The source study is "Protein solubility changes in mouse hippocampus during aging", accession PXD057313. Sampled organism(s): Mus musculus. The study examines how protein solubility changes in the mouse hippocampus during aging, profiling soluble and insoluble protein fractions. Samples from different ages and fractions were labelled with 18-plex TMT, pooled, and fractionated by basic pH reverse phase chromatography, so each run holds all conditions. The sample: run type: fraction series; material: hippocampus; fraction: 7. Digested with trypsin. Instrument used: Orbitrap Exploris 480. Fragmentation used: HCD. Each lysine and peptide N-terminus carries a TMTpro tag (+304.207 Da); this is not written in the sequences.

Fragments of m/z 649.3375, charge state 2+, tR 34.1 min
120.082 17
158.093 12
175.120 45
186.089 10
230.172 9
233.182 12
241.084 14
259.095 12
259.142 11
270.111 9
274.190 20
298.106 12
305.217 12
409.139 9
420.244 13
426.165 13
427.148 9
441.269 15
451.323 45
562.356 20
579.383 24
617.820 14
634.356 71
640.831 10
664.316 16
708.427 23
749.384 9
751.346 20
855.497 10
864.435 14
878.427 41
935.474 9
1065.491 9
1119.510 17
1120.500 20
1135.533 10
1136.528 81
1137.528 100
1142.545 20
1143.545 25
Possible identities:
  DEDSLASTR	99%
Molecular formula: C46[13C]7H89N13[15N]2O22
Calculated monoisotopic mass: 1296.6482 Da
Mass error: +9.4 ppm
Bond coverage: 7 of 8
Observed mass: 1296.660 Da
What each peak is: y1-NH3+ at 158.093 | y1+ at 175.120 | y2-NH3+ at 259.142 | whole tag at 305.217 | b1+ at 420.244 | y6+ at 634.356 | b3+ at 664.316 | y7+ at 749.384 | b4+ at 751.346 | b5+ at 864.435 | y8+ at 878.427 | b6+ at 935.474